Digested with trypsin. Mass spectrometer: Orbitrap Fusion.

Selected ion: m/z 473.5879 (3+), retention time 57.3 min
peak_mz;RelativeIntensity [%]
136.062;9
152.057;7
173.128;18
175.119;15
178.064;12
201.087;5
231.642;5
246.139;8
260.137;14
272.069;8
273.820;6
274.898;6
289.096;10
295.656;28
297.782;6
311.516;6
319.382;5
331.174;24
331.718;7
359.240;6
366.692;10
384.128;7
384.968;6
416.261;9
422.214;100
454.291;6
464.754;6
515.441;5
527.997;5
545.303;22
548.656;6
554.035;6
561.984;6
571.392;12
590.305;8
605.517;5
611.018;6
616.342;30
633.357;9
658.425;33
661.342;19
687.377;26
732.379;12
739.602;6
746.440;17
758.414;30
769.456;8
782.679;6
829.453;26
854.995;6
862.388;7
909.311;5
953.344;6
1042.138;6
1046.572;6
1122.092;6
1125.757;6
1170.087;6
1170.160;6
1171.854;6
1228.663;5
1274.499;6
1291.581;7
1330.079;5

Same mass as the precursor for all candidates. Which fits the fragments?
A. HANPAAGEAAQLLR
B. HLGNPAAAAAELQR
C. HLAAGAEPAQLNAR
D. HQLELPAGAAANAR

Answer: B

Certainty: very strong, 99%
Fragment assignments: 175.12: y1+, 201.09: internal AE, 260.14: b5++, 295.66: b6++, 331.17: b7++, 366.69: b8++, 416.26: y3+, 422.21: b4+, 545.30: y4+, 590.31: b6+, 616.34: y5+, 661.34: b7+, 687.38: y6+, 732.38: b8+, 758.41: y7+, 829.45: y8+